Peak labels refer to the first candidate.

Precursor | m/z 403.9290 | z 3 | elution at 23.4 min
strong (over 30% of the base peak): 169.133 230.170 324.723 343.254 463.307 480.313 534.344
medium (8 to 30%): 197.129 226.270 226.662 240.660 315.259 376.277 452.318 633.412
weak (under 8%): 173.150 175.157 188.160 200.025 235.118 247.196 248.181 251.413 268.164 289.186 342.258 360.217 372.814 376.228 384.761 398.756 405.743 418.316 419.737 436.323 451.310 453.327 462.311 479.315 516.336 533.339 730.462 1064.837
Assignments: 480.31 [b2], 534.34 [y3], 169.13 [PV-CO internal], 343.25 [b1], 230.17 [tag ion], 463.31 [y2], 315.26 [a1], 633.41 [y4], 452.32 [a2], 376.28 [y1], 240.66 [b2^2+], 197.13 [PV internal], 289.19 [b3^2+], 730.46 [y5], 516.34 [y3-H2O], 268.16 [PVA internal], 235.12 [HP internal]
Sequences that fit:
- [TMT6plex]-IHPVASK[TMT6plex] (0.99)
Mods: a TMT 6/10/11-plex tag on the N-terminus and a TMT 6/10/11-plex tag on K7
Monoisotopic mass: 1208.7647 Da
Error: +0.4 ppm
Intensity explained: 82%
Bond coverage: 6 of 6
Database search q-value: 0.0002
From protein: Uridine 5'-monophosphate synthase (UMPS, P11172)
Protein positions: 236-242
Taxon: Homo sapiens
Neutral mass: 1208.765 Da
Residues the ladder does not order: none

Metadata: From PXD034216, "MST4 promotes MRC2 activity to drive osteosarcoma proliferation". Sample from Homo sapiens. Protease used: trypsin. These are HCD spectra acquired on Orbitrap Fusion.